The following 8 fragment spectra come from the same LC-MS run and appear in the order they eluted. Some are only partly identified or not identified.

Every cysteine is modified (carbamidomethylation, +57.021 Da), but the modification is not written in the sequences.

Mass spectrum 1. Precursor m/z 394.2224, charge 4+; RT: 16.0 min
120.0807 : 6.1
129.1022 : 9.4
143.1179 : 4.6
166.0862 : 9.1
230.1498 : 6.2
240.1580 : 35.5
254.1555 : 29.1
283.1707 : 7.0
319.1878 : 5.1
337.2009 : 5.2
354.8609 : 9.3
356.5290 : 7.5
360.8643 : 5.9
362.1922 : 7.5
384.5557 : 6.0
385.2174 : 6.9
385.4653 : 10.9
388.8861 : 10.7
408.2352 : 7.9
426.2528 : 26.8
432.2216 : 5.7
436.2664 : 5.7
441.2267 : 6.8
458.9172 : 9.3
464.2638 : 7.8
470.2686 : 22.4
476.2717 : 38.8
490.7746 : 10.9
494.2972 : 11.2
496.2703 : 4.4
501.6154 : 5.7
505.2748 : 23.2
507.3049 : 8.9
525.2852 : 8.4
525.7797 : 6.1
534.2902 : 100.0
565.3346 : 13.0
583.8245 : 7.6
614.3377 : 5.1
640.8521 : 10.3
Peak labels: 120.0807 (F immonium) | 166.0862 (y1) | 230.1498 (int(TK)) | 254.1555 (b5++) | 283.1707 (y5++) | 319.1878 (b3-H2O) | 337.2009 (b3) | 356.5290 (y10+++) | 360.8643 (b11+++) | 362.1922 (b7++) | 408.2352 (b4) | 426.2528 (y8++) | 432.2216 (b9-H2O++) | 436.2664 (int(KHAV)) | 441.2267 (b9++) | 458.9172 (y13+++) | 470.2686 (b14+++) | 490.7746 (y9++) | 494.2972 (y4) | 496.2703 (b10-H2O++) | 501.6154 (y14+++) | 505.2748 (b10++) | 507.3049 (b5) | 525.2852 (y10-H2O++) | 525.7797 (y10-NH3++) | 534.2902 (y10++) | 565.3346 (y5) | 583.8245 (y11++) | 640.8521 (b13++)
Shortlist:
1. AKHAVSEGTKAVTKF - 0.99

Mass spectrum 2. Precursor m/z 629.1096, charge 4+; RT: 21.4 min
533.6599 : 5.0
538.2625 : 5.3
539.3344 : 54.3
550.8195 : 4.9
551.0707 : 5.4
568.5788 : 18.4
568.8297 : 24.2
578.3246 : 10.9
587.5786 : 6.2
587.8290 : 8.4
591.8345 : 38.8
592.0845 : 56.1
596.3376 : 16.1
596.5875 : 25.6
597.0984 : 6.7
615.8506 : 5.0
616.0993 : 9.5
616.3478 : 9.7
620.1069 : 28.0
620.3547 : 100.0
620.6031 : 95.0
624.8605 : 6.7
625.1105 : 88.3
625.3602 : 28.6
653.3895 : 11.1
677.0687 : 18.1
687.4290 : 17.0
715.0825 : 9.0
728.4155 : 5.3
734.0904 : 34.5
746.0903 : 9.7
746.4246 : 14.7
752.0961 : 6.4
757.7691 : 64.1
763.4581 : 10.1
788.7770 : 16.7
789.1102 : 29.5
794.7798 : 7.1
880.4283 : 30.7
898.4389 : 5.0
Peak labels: 538.2625 (b6-H2O) | 539.3344 (y13+++) | 550.8195 (y19++++) | 551.0707 (y19++++ M+1) | 568.5788 (y20++++) | 568.8297 (y20++++ M+1) | 653.3895 (y16+++) | 677.0687 (y17+++) | 687.4290 (y11++) | 715.0825 (y18+++) | 734.0904 (y19+++) | 746.4246 (y6-NH3) | 752.0961 (b20+++) | 757.7691 (y20+++) | 763.4581 (y6) | 794.7798 (b21+++) | 880.4283 (b9-H2O) | 898.4389 (b9)
Shortlist:
1. ELAGNAARDNKKNRIVPRHIQL - 0.90

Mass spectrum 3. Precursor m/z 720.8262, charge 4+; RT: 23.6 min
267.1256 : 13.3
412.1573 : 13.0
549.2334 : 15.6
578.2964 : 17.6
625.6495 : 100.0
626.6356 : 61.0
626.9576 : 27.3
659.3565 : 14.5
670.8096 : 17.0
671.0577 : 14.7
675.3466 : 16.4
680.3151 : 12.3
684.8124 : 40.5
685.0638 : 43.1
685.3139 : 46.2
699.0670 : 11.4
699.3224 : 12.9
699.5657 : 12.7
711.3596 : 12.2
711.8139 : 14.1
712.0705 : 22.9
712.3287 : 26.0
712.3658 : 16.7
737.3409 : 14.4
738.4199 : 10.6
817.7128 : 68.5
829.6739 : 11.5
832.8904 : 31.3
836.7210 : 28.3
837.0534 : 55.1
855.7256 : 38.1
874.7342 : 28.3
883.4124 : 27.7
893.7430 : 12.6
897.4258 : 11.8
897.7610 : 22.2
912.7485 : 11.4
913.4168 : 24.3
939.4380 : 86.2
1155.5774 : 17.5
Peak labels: 412.1573 (b7-H2O) | 684.8124 (y30++++) | 685.0638 (y30++++ M+1) | 685.3139 (y30++++ M+2) | 699.0670 (y31++++) | 699.3224 (y31++++ M+1) | 737.3409 (y22+++) | 817.7128 (y25+++) | 832.8904 (y15++) | 836.7210 (y26+++) | 837.0534 (y26+++ M+1) | 855.7256 (y27+++) | 874.7342 (y28+++) | 883.4124 (y16++) | 893.7430 (y29+++) | 912.7485 (y30+++)
Shortlist:
1. SGGGGGGPGSGSGATATGGSDDAAEAERRRQF - 0.90

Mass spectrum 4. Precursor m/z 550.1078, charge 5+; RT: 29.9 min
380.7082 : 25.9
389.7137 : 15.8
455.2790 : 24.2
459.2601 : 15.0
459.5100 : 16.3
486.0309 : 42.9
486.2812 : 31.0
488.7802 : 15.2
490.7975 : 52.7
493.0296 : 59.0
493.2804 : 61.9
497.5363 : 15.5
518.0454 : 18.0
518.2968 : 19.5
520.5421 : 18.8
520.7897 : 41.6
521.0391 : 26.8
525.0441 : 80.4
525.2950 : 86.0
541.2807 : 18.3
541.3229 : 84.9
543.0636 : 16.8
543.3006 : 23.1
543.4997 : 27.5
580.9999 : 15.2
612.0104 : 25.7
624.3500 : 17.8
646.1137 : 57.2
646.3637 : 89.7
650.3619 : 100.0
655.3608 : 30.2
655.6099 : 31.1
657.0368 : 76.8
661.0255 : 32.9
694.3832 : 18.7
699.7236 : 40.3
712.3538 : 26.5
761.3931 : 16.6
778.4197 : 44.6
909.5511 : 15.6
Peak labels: 380.7082 (y7-H2O++) | 389.7137 (y7++) | 580.9999 (b15+++) | 650.3619 (y6) | 657.0368 (b17+++) | 699.7236 (b18+++) | 761.3931 (y7-NH3) | 778.4197 (y7)
Shortlist:
1. KNKYGVRAVPIRKDDEVQVTRGAF - 0.60

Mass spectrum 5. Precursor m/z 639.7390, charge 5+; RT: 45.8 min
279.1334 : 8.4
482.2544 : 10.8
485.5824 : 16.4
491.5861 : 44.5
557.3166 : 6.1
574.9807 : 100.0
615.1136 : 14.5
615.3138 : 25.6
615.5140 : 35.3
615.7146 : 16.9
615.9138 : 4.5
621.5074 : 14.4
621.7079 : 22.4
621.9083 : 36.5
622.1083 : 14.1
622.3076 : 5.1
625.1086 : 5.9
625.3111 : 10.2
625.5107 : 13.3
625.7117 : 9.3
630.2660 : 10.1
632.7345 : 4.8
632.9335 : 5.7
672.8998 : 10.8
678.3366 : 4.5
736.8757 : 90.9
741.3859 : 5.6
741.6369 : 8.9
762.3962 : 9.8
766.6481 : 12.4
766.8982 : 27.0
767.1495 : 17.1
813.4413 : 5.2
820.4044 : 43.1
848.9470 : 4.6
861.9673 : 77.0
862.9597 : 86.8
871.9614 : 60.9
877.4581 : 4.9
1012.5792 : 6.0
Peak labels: 491.5861 (b14+++) | 574.9807 (y16+++) | 615.3138 (b11++) | 678.3366 (b13-H2O++) | 736.8757 (b14++) | 813.4413 (y15++) | 861.9673 (y16++)
Shortlist:
1. SAVREERKASDGSVPGFGQLHPRTQGITTL - 0.60

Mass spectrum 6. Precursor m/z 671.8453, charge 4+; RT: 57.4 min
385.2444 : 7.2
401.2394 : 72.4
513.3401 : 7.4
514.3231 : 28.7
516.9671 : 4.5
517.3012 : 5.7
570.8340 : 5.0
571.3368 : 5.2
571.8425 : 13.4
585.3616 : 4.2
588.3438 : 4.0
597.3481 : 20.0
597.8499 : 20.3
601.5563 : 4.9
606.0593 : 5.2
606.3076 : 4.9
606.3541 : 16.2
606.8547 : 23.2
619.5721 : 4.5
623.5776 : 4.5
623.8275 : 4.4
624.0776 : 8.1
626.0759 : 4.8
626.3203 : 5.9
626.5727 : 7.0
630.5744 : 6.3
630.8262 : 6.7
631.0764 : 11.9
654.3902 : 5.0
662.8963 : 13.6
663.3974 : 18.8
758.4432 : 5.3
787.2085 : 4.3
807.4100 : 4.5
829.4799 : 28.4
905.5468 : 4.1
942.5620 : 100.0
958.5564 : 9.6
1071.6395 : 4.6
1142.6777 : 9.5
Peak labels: 807.4100 (b22+++)
Shortlist:
1. TDTERLIGDAAKNQVAMNPRHTVF - 0.60

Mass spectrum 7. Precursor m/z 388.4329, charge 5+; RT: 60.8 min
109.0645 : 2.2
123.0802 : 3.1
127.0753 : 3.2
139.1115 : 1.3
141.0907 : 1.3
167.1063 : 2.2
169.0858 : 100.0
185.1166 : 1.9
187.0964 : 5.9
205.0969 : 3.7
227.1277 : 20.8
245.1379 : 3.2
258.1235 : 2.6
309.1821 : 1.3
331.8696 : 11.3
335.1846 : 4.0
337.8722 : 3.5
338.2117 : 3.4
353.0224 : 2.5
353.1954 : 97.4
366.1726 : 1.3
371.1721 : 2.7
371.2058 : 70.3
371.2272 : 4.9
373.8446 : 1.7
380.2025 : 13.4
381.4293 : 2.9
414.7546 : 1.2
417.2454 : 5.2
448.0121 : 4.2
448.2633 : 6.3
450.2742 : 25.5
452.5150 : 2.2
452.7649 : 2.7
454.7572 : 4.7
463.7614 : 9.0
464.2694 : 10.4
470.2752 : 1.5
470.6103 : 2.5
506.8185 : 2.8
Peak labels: 338.2117 (y9+++) | 414.7546 (y7++) | 417.2454 (y3) | 450.2742 (y8++) | 454.7572 (b9-H2O++) | 463.7614 (b9++) | 470.2752 (b14+++) | 470.6103 (b14+++ M+1) | 506.8185 (y9++)
Shortlist:
1. ADRLRIGGSLARAAIREL - 0.90

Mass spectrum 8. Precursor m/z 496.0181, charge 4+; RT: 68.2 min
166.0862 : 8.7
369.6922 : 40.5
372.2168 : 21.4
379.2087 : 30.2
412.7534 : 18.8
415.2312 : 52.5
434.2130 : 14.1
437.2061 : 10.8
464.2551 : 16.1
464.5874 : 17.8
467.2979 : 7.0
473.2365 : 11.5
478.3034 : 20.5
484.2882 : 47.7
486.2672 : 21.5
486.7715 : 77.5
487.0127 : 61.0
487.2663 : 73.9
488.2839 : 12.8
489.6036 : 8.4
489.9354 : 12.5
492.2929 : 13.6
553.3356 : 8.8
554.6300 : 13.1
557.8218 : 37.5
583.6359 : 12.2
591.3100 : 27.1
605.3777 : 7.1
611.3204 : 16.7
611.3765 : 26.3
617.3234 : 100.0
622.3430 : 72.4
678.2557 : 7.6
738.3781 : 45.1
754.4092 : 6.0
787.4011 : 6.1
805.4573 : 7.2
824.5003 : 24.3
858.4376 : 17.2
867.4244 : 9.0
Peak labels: 369.6922 (y6++) | 372.2168 (b10+++) | 415.2312 (b11+++) | 434.2130 (y7++) | 464.2551 (b12+++) | 464.5874 (b12+++ M+1) | 484.2882 (b9++) | 554.6300 (b14+++) | 557.8218 (b10++) | 583.6359 (b15+++) | 591.3100 (y5) | 617.3234 (b16+++) | 622.3430 (b11++) | 738.3781 (y6) | 867.4244 (y7)
Shortlist:
1. ARKAQLGEIFEFDRSTL - 0.90

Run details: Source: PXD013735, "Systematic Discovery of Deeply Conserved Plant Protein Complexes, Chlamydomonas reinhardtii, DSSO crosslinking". Taxon: Chlamydomonas reinhardtii. Native lysate fractionated on BioSep SEC-s-4000; fractions crosslinked with 0.5 mM DSSO for 1 h, ultrafiltered, reduced/alkylated, digested with trypsin or chymotrypsin, C18 desalted; Orbitrap Fusion Lumos, 135 min data-dependent MS2 (CID) and MS3 (HCD) crosslink method. Experimental condition: run type: fraction series; strain: UTEX 90; material: whole-cell native extract; treatment: DSSO crosslinking (0.5 mM, 1 hour); extract: size exclusion chromatography fraction of native extract; fraction: SEC fraction 15. The protease here was chymotrypsin. Instrument used: Orbitrap Fusion Lumos. Fragmentation used: CID.